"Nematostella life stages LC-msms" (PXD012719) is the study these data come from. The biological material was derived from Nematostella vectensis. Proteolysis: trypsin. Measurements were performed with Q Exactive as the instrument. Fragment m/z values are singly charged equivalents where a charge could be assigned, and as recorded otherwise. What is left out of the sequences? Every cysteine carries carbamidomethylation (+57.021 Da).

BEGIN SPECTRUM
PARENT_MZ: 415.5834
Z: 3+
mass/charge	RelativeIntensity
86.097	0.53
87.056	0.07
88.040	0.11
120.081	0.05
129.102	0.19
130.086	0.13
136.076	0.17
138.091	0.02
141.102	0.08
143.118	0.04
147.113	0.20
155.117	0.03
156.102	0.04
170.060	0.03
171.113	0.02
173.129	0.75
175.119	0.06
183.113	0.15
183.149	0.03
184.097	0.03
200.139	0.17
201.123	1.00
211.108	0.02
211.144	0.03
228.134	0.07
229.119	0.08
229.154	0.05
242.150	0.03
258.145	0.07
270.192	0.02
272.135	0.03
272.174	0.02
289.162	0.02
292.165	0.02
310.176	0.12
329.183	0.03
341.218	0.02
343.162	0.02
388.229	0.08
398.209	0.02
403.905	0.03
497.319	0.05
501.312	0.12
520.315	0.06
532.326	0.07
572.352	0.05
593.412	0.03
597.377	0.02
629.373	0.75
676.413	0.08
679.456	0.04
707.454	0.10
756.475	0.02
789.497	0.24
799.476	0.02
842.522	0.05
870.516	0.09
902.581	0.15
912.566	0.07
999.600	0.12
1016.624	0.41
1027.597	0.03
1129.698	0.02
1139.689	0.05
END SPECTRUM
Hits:
1. DLNLLRPIYK [99%]
PTMs: none
Calculated monoisotopic mass: 1243.7289 Da
Mass error: -0.4 ppm
Share of listed intensity explained: 56%
Bond coverage: 7 of 9
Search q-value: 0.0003
Protein match: S-adenosylmethionine synthase (NEMVEDRAFT_v1g181936, A7RTZ9)
Location: 397-406
Organism: Nematostella vectensis
Observed mass: 1243.728 Da
Order not shown by the fragments: D1-L2, P7-I8
Interpreted peaks: {"201.123": "a2", "86.097": "Imm-L/I", "1016.624": "y8", "789.497": "y6", "147.113": "y1", "129.102": "y1-H2O", "136.076": "Imm-Y", "200.139": "internal-LN-CO", "902.581": "y7", "130.086": "y1-NH3", "310.176": "y2", "999.600": "y8-NH3", "88.040": "a1", "229.119": "b2", "676.413": "y5", "87.056": "Imm-N", "228.134": "internal-LN", "520.315": "y4", "497.319": "internal-NLLR", "183.149": "internal-PI-CO", "211.144": "internal-PI", "343.162": "b3", "270.192": "internal-LR", "292.165": "y2-H2O", "211.108": "b2-H2O", "341.218": "internal-LNL"}